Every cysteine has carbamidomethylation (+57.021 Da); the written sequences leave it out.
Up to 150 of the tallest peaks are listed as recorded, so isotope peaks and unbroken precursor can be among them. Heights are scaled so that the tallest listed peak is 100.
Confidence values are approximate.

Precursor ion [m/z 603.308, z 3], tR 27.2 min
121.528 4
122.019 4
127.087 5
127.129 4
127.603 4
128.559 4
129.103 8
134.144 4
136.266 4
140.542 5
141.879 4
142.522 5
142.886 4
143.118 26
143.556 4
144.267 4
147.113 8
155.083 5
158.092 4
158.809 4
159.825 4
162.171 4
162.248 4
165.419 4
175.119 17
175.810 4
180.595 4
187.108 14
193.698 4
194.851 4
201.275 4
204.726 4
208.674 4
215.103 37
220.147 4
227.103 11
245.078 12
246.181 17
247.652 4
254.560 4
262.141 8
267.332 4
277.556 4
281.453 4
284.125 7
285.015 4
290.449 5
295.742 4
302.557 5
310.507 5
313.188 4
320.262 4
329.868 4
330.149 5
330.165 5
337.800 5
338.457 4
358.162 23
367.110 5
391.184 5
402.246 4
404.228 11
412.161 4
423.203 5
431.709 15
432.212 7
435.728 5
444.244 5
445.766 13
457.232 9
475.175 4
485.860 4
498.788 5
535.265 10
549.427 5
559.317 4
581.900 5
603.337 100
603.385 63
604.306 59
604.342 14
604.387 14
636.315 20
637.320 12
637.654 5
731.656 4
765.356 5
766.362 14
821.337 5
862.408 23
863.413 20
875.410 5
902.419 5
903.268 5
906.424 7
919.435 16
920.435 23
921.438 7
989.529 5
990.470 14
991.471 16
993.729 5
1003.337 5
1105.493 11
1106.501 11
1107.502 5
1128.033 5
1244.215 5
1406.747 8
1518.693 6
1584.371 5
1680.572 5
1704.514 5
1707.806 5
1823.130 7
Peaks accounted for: 158.09: y1-NH3, 175.12: y1, 284.13: int(GPE), 404.23: y3, 423.20: y7-NH3++, 431.71: y7++, 432.21: y7++ M+1, 535.27: y4, 636.32: y5, 637.32: y5 M+1, 765.36: y6, 862.41: y7, 863.41: y7 M+1, 902.42: y8-NH3, 919.44: y8, 990.47: y9, 991.47: y9 M+1, 1105.49: y10, 1106.50: y10 M+1, 1107.50: y10 M+2
Proposed sequence: TLLLYVDAGPETMTQR - strong
Mods: none; Calculated monoisotopic mass: 1806.9186 Da; Explained intensity: 22%; From protein: Adenylate kinase isoenzyme 1 (AK1, P00568); Position in protein: 113-128; Organism: Homo sapiens

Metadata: The sample was prepared from Homo sapiens. Conditions of this sample: clinical group: histologically normal; time: adult; material: heart; extract: basic reversed-phase peptide fractionation; method: basic reversed-phase fractionation, LTQ Orbitrap Elite; fraction: 05. The peptide ions were fragmented by HCD.